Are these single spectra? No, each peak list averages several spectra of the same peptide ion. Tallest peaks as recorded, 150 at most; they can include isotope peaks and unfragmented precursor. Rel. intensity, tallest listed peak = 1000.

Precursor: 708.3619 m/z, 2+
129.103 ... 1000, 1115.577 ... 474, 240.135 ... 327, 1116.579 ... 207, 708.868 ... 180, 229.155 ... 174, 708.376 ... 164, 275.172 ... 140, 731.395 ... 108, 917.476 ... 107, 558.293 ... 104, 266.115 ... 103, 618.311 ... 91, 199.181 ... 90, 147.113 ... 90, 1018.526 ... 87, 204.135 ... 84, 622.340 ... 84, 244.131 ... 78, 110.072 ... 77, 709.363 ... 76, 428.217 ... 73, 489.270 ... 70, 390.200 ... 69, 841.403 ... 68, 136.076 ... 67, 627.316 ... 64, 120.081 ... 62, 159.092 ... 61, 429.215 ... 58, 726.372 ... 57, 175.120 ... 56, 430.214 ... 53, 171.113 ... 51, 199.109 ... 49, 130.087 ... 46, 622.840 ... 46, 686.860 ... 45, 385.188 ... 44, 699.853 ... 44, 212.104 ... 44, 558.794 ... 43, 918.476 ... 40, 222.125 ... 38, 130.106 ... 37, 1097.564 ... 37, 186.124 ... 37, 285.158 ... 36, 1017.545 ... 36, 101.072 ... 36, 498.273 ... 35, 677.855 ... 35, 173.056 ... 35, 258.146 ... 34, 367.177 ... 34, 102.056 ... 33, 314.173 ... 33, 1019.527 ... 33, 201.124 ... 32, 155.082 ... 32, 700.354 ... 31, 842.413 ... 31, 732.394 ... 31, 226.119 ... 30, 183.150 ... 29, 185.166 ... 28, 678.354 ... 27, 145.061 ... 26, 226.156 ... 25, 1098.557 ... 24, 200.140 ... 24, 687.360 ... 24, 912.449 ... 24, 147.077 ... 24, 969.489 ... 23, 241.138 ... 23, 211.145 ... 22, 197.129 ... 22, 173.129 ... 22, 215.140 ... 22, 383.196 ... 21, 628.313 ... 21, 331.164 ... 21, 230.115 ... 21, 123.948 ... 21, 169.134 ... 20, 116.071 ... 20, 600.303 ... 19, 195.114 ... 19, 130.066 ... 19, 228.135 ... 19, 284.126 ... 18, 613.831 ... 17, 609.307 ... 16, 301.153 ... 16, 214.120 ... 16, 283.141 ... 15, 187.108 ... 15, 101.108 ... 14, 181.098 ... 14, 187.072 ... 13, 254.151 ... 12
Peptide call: [Carbamyl]-EKPTWLEVDAGK [near certain]
Mods: carbamylation on the N-terminus | Elemental formula: C63H98N16O21 | Intensity explained: 57% | Backbone bonds with an ion: 11 of 11 | Protein: Small ribosomal subunit protein uS4 (rpsD, P0A7V8) | Residues: 166-177 | Organism: Escherichia coli | Order not fixed by the main ion series: none
Annotation: y1 (147.113); y2 (204.135); y3 (275.172); y4 (390.200); y5 (489.270); y6 (618.311); y7 (731.395); y8 (917.476); y9 (1018.526); y10 (1115.577); y10 2+ (558.293); y11 2+ (622.340); b1 (173.056); b2 (301.153); y1-H2O (129.103); y1-NH3 (130.087); y2-H2O (186.124); y2-NH3 (187.108); y3-NH3 (258.146); y6-H2O (600.303); y10-H2O (1097.564); y11-NH3 2+ (613.831); b2-H2O (283.141); b2-NH3 (284.126); a1 (145.061); parent-NH3 2+ (699.853); PTW-H2O internal (367.177); PTW internal (385.188); WLE internal (429.215); PTWL internal (498.273); PTWLE internal (627.316); Imm-K (101.108); Imm-E (102.056); Imm-W (159.092); y1-H2O iso1 (130.106); y10 2+ iso1 (558.794); y11 2+ iso1 (622.840); PTWLE internal iso1 (628.313); parent-NH3 2+ iso1 (700.354); y7 iso1 (732.394); y8 iso1 (918.476); y9 iso1 (1019.527); y10-H2O iso1 (1098.557); y10 iso1 (1116.579)

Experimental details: Source species: Escherichia coli. Fragment ions were generated by HCD.